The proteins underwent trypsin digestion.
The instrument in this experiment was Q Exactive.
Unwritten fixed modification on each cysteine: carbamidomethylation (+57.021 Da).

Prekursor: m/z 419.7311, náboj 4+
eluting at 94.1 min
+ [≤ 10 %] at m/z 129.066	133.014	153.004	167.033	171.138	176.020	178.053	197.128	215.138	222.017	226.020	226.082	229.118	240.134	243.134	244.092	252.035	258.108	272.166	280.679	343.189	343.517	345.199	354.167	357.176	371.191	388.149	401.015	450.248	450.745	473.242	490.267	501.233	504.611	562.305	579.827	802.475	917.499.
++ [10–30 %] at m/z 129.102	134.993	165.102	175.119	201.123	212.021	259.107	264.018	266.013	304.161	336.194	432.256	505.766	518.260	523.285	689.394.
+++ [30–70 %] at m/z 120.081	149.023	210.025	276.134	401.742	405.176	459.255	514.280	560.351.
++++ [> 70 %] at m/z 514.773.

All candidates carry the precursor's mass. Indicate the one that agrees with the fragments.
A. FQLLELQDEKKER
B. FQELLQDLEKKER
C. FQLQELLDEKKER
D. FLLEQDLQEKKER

Choice B (FQELLQDLEKKER).

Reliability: secure, 99%
Labelled peaks: 120.081 -> F immonium, 175.119 -> y1, 201.123 -> int(DL-CO), 215.138 -> int(EL-CO), 229.118 -> int(DL), 243.134 -> int(EL), 244.092 -> int(QD), 258.108 -> int(QE), 259.107 -> b2-NH3, 272.166 -> y4-NH3^2, 276.134 -> b2, 280.679 -> y4^2, 304.161 -> y2, 336.194 -> y5-H2O^2, 345.199 -> y5^2, 357.176 -> int(LQD), 371.191 -> int(QEL), 388.149 -> b3-NH3, 401.742 -> y6^2, 405.176 -> b3, 432.256 -> y3, 450.248 -> y7-H2O^2, 450.745 -> y7-NH3^2, 459.255 -> y7^2, 490.267 -> a4, 501.233 -> b4-NH3, 514.280 -> y8-H2O^2, 514.773 -> y8-NH3^2, 518.260 -> b4, 523.285 -> y8^2, 560.351 -> y4, 579.827 -> y9^2, 689.394 -> y5, 802.475 -> y6, 917.499 -> y7